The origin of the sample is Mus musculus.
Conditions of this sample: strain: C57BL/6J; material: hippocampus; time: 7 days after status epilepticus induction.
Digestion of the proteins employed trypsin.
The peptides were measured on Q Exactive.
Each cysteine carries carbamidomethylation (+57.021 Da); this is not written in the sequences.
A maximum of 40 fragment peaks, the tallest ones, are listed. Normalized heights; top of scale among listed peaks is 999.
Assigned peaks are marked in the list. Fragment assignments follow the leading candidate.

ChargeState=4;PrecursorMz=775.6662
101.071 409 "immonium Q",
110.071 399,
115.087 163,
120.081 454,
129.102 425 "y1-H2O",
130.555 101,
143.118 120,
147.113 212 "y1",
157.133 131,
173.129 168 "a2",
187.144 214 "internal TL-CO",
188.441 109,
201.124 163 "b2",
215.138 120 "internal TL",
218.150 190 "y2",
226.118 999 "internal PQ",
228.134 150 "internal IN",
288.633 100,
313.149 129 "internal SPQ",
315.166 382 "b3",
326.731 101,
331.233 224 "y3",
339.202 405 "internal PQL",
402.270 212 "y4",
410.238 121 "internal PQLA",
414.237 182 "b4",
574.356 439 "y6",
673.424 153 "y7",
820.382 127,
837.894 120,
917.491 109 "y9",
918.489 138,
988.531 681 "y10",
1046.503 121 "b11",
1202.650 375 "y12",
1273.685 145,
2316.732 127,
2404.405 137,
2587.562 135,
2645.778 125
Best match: LSNVSSSGSINLLESPQLATLAEDVTAALAK (prob. 90%)
Modified residues: none
Monoisotopic mass: 3098.6347 Da
Precursor error: +0.3 ppm
Intensity explained: 71%
Protein: Microtubule-associated protein 2 (Map2, P20357)
Organism: Mus musculus
Residues the ladder does not order: L1-S2, S5-N11, L12-A19, T20-L21, E23-D24, T26-A27